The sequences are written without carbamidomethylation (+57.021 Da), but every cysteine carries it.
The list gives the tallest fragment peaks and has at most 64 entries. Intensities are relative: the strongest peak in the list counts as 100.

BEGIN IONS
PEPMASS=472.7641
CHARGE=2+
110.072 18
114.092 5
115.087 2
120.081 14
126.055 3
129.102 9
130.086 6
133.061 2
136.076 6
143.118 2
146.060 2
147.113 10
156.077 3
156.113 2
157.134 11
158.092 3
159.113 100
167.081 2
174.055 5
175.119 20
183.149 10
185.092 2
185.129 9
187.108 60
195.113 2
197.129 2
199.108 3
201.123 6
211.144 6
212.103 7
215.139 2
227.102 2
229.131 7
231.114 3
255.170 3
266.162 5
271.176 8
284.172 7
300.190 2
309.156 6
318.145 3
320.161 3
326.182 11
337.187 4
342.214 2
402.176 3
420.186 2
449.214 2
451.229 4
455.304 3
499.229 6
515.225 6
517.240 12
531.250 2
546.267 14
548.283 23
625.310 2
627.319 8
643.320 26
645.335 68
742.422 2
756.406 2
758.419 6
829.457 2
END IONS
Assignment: SVLPPNW[Trp->Kynurenin]K [90%]
Mass error: +1.0 ppm
Backbone bonds with an ion: 6 of 7
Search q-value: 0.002
Species: Spodoptera frugiperda
Order not shown by the fragments: S1-V2
Ion assignments:
y1-H2O	129.10
y1-NH3	130.09
y1	147.11
a2	159.11
int(LP-CO)	183.15
b2	187.11
int(PP)	195.11
int(LP)	211.14
int(PN)	212.10
b3	300.19
int(PPN)	309.16
y2-NH3	320.16
y2	337.19
int(PNW[Trp->Kynurenin])	402.18
y3	451.23
int(PPNW[Trp->Kynurenin])	499.23
y4-NH3	531.25
y4	548.28
y5	645.34
y6	758.42

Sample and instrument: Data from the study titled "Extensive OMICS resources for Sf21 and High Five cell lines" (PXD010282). Organisms in this study: Spodoptera frugiperda and Trichoplusia ni. Conditions of this sample: strain: Sf21; material: cells; extract: tryptic peptides, high pH reversed-phase prefractionated; method: MaxQuant Andromeda peak list, HCD FTMS. Protein cleavage by trypsin. Fragment peaks have been charge-reduced to 1+ wherever their charge could be determined.